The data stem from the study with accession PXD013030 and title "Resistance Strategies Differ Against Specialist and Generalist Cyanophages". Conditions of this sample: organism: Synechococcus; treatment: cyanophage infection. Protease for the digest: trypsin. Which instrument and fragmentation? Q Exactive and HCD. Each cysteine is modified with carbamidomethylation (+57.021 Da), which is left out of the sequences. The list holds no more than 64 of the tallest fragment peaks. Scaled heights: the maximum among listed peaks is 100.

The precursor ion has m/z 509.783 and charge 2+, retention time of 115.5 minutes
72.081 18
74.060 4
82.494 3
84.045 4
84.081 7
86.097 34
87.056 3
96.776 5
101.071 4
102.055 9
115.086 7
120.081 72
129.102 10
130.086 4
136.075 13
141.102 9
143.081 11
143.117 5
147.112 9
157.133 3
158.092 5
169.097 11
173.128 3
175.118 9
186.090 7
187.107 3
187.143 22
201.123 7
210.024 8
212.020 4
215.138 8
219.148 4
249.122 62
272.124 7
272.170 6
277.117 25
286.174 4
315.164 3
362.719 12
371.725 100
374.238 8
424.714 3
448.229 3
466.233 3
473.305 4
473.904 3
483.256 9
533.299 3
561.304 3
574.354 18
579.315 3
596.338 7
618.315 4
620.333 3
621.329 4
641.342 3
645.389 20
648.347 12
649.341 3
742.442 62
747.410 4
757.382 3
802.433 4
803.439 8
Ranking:
1. FEPATVNIK: 99%
Modified residues: none
Matched intensity: 72%
Specificity: one end was not made by the enzyme
Labelled peaks:
* 72.081 = V immonium
* 74.060 = T immonium
* 84.045 = E-H2O immonium
* 84.081 = K-NH3 immonium
* 86.097 = L/I immonium
* 87.056 = N immonium
* 102.055 = E immonium
* 120.081 = F immonium
* 129.102 = y1-H2O
* 130.086 = y1-NH3
* 141.102 = internal PA-CO
* 147.112 = y1
* 169.097 = internal PA
* 173.128 = internal TV-CO
* 201.123 = internal TV
* 249.122 = a2
* 277.117 = b2
* 315.164 = internal TVN
* 362.719 = y7-H2O^2
* 371.725 = y7^2
* 374.238 = y3
* 473.305 = y4
* 483.256 = internal PATVN
* 574.354 = y5
* 596.338 = internal PATVNI
* 645.389 = y6
* 742.442 = y7